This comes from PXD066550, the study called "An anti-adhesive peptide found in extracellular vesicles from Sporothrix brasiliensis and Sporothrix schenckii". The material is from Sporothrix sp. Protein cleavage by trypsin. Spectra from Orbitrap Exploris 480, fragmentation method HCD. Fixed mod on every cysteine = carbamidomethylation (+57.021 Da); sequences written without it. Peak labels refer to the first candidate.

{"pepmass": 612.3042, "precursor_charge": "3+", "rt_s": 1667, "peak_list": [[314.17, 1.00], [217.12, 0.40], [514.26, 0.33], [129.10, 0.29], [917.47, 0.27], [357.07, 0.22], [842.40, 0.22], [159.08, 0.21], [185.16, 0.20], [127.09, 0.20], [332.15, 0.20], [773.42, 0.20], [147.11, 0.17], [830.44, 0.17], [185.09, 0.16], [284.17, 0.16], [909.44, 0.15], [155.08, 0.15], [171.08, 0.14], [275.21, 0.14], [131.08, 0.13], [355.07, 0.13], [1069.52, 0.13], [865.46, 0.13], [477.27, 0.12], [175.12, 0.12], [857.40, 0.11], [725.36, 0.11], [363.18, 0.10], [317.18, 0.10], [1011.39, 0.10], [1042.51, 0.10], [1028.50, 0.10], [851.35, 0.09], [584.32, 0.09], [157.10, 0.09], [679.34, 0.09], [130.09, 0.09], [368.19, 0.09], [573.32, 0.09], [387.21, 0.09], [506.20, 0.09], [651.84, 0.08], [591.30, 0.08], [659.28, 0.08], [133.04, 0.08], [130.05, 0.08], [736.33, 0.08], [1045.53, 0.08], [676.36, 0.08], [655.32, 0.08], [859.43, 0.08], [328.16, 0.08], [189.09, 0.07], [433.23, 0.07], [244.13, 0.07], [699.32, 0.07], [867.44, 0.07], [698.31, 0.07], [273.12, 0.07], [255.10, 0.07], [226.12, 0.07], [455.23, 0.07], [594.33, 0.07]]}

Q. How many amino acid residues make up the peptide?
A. The peptide is 19 residues long.

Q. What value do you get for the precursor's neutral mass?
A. The expression (m/z − 1.00728) × 3 evaluates to 1833.891 Da.

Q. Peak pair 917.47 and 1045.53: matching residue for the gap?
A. The gap comes to 128.06. The residue that fits is glutamine (Q), residue mass 128.06.

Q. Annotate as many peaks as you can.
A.
y(1)	147.11
y(2)	275.21
y(4)	477.27
y(6)	676.36
y(7)	773.42
y(7)++	387.21
y(8)	830.44
y(9)	917.47
y(10)	1045.53
y(13)++	651.84
y(14)++	725.36
b(2)	159.08
b(4)	273.12
y(1)-H2O	129.10
y(1)-NH3	130.09
y(10)-NH3	1028.50
y(10)-H2O++	514.26
b(5)-H2O	368.19
b(8)-H2O	659.28
a(2)	131.08
int(GPA)	226.12

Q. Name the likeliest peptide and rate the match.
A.
1) TGGGLM(ox)SGLQSGPAQSDKK [high]

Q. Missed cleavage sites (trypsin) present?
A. 1 found, after K18.

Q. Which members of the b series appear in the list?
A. b2 and b4.

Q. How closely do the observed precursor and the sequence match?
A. From the calculated m/z, 612.3036, an error of +0.9 ppm follows.